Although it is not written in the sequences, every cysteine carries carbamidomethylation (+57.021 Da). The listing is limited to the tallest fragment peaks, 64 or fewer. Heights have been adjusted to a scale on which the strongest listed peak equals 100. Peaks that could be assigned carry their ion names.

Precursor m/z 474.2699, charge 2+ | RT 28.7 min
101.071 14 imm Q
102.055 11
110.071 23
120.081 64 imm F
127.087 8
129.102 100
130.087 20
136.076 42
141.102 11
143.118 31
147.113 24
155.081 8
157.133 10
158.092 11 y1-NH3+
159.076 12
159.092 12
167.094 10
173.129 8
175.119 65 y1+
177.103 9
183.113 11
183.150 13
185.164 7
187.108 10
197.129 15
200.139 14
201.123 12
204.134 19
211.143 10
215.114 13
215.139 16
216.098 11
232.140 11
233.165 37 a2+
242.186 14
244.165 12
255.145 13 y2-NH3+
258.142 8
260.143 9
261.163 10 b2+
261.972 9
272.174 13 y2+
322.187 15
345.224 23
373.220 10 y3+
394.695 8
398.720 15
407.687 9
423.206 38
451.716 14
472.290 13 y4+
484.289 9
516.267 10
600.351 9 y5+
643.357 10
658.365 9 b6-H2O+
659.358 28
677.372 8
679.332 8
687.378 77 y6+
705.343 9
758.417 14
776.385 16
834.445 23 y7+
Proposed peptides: {"IFSQVTPR": "99%"}
Modified residues: none
Calculated mass: 946.5236 Da
Precursor mass error: +1.7 ppm
Bonds covered: 7 of 7
Measured neutral mass: 946.525 Da

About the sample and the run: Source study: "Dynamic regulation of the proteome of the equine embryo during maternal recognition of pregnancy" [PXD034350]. Species of origin: Equus caballus. Protein cleavage by trypsin. Acquisition: HCD on Q Exactive HF.